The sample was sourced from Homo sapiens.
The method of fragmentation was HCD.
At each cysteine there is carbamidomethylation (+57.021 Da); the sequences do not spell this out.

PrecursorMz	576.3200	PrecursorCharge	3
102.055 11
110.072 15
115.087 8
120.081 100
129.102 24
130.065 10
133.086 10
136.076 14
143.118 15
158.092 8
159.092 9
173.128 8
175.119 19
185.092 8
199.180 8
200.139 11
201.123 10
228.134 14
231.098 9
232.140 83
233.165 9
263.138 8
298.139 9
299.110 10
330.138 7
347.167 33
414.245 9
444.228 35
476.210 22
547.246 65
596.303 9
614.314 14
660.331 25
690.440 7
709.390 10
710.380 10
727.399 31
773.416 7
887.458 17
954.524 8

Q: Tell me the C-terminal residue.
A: Arginine (R)

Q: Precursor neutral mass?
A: Mass (neutral) 1725.938 Da, computed as (m/z − 1.00728) × 3.

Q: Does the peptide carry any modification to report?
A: Yes, modified as follows: deamidation on N14.

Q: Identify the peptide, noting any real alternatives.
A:
* SPLTTNLINLLAEN[Deamidated]GR (confidence 90%)

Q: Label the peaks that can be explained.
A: {"imm. E": 102.055, "y1-NH3+": 158.092, "y1+": 175.119, "b2+": 185.092, "int. NL-CO": 200.139, "int. NL": 228.134, "y2+": 232.140, "y3-NH3+": 330.138, "y3+": 347.167, "y8++": 444.228, "y4+": 476.210, "y5+": 547.246, "b6-H2O+": 596.303, "b6+": 614.314, "y6+": 660.331, "b7-H2O+": 709.390, "b7+": 727.399, "y7+": 773.416, "y8+": 887.458, "b9+": 954.524}

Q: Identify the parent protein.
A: ATP synthase peripheral stalk subunit OSCP, mitochondrial (ATP5PO, P48047), residues 102 to 117.

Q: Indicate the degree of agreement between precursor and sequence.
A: Referenced to the computed m/z of 576.3160, the error is +7.0 ppm.